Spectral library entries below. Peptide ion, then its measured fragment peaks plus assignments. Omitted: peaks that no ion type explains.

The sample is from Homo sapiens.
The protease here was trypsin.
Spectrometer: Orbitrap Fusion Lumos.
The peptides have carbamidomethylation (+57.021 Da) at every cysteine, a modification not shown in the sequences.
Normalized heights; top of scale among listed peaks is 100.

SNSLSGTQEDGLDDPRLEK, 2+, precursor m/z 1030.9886
201.123	2	internal-SL
202.082	10	b2
212.102	6	internal-TQ-H2O
230.114	5	internal-TQ
261.120	2	a3
271.103	10	b3-H2O
289.114	10	b3
384.186	4	b4-H2O
496.289	4	internal-PRLE
528.243	2	b6-H2O
624.380	2	y5-H2O
625.367	4	y5-NH3
642.393	100	y5
757.420	3	y6
821.389	2	y15-H2O^2+
830.389	3	y15^2+
872.451	3	y7
1022.477	3	precursor-NH3^2+
1042.551	11	y9
1157.581	5	y10
1268.613	2	y11-H2O
1286.613	7	y11
1414.677	5	y12
1419.578	3	b14
1515.731	3	y13
1516.732	3	y13 M+1
1572.753	5	y14
1573.745	5	y14 M+1
1641.785	3	y15-H2O
1659.776	9	y15
Conf.: 99%

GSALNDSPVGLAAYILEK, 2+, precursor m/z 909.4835
147.112	13	y1
197.127	6	internal-PV
198.087	55	b3-H2O
200.139	29	internal-LN-CO
216.098	11	b3
228.134	28	internal-LN
230.077	11	internal-ND
258.144	9	y2-H2O
276.154	13	y2
299.172	13	internal-ALN
301.187	14	a4
306.145	7	internal-AAY
329.183	7	b4
343.161	7	internal-LND
389.240	25	y3
426.197	7	b5-NH3
438.272	11	internal-PVGLA
502.325	20	y4
509.309	11	internal-PVGLAA
541.225	9	b6-NH3
628.262	7	b7-NH3
665.382	17	y5
736.422	18	y6
807.458	28	y7
920.549	9	y8
977.563	48	y9
1076.622	11	y10
1173.684	100	y11
1260.721	34	y12
1375.742	19	y13
1489.787	22	y14
1490.787	22	y14 M+1
Conf.: 99%

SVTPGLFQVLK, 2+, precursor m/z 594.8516
120.080	17	imm F
129.102	11	y1-H2O
130.086	7	y1-NH3
143.116	6	internal-GL-CO
147.112	19	y1
155.081	7	internal-PG
159.112	78	a2
171.113	10	internal-GL
187.107	60	b2
201.123	7	internal-VT
256.130	6	internal-TPG
260.197	12	y2
268.164	5	internal-PGL
288.155	21	b3
451.278	68	y8^2+
487.327	7	y4
501.802	21	y9^2+
543.292	10	internal-PGLFQ
634.393	21	y5
642.361	21	internal-PGLFQV
747.476	6	y6
804.496	41	y7
901.548	100	y8
1002.591	26	y9
Conf.: 99%